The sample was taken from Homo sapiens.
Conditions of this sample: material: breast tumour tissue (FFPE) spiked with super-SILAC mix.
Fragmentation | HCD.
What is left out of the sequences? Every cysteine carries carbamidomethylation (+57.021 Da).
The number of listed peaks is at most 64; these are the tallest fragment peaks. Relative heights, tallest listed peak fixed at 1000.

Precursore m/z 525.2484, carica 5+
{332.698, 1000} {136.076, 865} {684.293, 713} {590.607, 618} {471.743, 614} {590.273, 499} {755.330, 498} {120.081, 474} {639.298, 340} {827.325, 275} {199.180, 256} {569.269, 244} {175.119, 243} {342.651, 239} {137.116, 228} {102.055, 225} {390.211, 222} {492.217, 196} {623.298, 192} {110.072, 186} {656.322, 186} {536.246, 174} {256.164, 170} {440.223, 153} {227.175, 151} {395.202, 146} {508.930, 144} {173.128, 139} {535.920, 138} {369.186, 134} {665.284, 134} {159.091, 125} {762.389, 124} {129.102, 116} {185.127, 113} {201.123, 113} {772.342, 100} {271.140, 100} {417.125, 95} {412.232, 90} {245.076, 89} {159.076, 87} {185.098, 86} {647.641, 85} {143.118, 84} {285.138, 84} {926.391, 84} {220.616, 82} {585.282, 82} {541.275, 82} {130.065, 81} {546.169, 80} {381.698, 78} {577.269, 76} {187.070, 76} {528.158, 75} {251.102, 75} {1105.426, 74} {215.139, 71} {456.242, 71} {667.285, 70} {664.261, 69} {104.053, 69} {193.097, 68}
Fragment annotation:
- 175.12: y1+
- 332.70: y5++
- 390.21: y6++
- 471.74: y7++
- 639.30: y10++
- 535.92: y13+++
- 590.27: y14+++
- 623.30: y15+++
- 369.19: b3+
- 185.10: b3++
- 440.22: b4+
- 220.62: b4++
- 569.27: b5+
- 285.14: b5++
- 684.29: b6+
- 342.65: b6++
- 755.33: b7+
- 762.39: y6-NH3+
- 381.70: y6-NH3++
- 412.23: a4+
- 541.28: a5+
- 159.08: internal DA-CO
- 187.07: internal DA
- 245.08: internal ED
- 492.22: internal YGRD
- 102.06: imm E
- 136.08: imm Y
- 590.61: y14+++ isotope
Match: PRDAEDAVYGRDGYDYDGYRLR (99%)
Mods: none
Elemental formula: C113H164N34O39
Monoisotopic mass: 2621.1895 Da
Share of listed intensity explained: 63%
Protein: Serine/arginine-rich splicing factor 1 (SRSF1, Q07955)
Taxon: Homo sapiens
Residues the ladder does not order: P1-D3, G10-D12, G13-D15, G18-L21